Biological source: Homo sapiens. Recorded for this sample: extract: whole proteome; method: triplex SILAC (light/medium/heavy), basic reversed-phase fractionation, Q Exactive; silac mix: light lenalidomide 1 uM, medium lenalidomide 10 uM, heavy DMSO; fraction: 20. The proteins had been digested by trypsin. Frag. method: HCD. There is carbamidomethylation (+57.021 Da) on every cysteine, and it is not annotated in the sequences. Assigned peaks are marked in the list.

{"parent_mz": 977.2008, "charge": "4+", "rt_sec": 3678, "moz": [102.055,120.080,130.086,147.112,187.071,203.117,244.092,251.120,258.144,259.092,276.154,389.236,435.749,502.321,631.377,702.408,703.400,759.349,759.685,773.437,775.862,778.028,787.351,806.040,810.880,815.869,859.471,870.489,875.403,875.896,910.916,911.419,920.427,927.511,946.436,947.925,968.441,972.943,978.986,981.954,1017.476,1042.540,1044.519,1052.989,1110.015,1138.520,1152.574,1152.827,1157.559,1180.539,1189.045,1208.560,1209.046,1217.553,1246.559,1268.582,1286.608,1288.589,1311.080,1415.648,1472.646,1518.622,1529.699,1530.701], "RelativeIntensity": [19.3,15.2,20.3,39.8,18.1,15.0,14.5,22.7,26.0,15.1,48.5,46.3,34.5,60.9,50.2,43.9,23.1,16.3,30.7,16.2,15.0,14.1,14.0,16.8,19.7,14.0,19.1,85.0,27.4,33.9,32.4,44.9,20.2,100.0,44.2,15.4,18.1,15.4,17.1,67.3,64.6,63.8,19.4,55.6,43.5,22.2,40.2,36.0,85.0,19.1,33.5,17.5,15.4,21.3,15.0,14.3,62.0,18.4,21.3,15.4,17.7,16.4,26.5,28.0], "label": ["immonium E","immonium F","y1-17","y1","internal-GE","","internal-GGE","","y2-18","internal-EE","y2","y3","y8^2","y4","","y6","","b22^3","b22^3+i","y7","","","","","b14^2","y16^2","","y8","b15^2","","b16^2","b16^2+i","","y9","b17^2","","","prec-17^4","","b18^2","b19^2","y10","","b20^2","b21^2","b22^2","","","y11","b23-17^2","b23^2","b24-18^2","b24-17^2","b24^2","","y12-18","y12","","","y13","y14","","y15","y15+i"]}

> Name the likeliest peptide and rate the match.
FKRPQFSPTGDCQAEAAAAANGTGGEEDDGPAAELLEK
P(correct): 99%

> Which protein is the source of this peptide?
HEAT repeat-containing protein 3 (HEATR3, Q7Z4Q2), residues 9 to 46.

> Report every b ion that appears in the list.
b14, b15, b16, b17, b18, b19, b20, b21, b22, b23 and b24.

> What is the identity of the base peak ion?
The ion at m/z 927.511 is y9, corresponding to the last 9 residues (GPAAELLEK), charge 1+.

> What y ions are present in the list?
y1, y2, y3, y4, y6, y7, y8, y9, y10, y11, y12, y13, y14, y15 and y16.